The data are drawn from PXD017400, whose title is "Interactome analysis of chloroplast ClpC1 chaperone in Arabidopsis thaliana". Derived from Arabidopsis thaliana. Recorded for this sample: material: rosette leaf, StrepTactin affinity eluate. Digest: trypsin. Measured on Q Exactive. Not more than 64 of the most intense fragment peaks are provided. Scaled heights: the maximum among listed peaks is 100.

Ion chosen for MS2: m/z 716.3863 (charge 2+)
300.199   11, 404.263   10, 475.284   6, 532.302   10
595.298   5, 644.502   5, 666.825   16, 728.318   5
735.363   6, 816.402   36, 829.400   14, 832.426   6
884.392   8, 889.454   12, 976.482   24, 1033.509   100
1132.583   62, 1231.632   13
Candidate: VTVVGSGNWGSVAAK (high, 99%)
Elemental formula: C63H102N18O20; Mass error: +4.4 ppm; Matched intensity: 67%; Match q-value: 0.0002; Measured neutral mass: 1430.758 Da; Residues the ladder does not order: V1-T2, N8-W9, S11-K15
Assignments:
- 1033.509: y11+
- 1132.583: y12+
- 976.482: y10+
- 1231.632: y13+
- 889.454: y9+
- 532.302: y6+
- 475.284: y5+
- 832.426: y8+